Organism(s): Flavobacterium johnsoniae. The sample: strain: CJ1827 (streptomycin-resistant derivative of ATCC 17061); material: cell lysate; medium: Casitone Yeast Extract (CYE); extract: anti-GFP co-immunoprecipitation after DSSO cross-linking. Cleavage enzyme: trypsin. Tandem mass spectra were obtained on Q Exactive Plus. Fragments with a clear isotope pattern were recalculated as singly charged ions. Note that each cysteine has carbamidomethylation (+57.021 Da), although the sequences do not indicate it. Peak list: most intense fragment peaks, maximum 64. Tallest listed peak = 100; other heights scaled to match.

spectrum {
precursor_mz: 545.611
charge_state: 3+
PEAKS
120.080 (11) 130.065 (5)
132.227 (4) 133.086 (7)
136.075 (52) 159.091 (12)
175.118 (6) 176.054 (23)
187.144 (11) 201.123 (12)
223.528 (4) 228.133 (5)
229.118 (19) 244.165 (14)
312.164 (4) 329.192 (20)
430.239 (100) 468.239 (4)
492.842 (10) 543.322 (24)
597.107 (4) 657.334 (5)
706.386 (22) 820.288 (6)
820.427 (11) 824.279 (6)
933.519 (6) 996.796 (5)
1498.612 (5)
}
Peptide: LDGTWELNYITGPR
Posterior probability: 0.99
Elemental formula: C74H111N19O23
Calculated monoisotopic mass: 1633.8100 Da
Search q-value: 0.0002
Protein: Heat shock protein HslJ (SAMN05444388_102316, A0A1M5IZ63)
Protein positions: 32-45
Taxon: Flavobacterium johnsoniae
Neutral mass: 1633.811 Da
Order not fixed by the main ion series: L1-D2, G3-E6, G12-P13
Explained peaks: 136.075 [immonium Y]; 159.091 [immonium W]; 175.118 [y1]; 201.123 [a2]; 228.133 [internal-LN]; 229.118 [b2]; 312.164 [y3-NH3]; 329.192 [y3]; 430.239 [y4]; 543.322 [y5]; 706.386 [y6]; 820.427 [y7]; 933.519 [y8]